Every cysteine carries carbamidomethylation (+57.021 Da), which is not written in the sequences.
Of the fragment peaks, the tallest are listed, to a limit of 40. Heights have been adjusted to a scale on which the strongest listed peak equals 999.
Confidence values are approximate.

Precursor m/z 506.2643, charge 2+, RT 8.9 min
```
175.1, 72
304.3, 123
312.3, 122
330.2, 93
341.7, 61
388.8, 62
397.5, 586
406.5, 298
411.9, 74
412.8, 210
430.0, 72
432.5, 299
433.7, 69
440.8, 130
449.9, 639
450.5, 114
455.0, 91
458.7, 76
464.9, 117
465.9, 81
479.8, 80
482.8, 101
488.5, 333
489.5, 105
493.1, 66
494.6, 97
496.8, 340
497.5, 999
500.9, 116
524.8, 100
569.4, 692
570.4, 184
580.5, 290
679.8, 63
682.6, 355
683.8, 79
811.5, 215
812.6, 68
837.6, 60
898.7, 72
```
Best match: ISEIHQER
Confidence: 99%
Modified residues: none
Chemical formula: C42H70N14O15
Monoisotopic mass: 1010.5145 Da
Precursor error: -0.5 ppm
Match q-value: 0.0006
Residues whose order the peaks leave open: none
Labelled peaks:
y1	175.1
y2	304.3
y3	432.5
y4	569.4
y5	682.6
y5++	341.7
y6	811.5
y6++	406.5
y7	898.7
y7++	449.9
b3	330.2
b5	580.5
b7	837.6
y6-H2O++	397.5
b3-H2O	312.3
prec-H2O++	497.5
y3 isotope	433.7
y4 isotope	570.4
y6 isotope	812.6

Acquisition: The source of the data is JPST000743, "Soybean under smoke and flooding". The sample: organism: Glycine max. The proteins had been digested by trypsin. Instrument of acquisition: LTQ Orbitrap. Fragment tolerance: 0.5 m/z.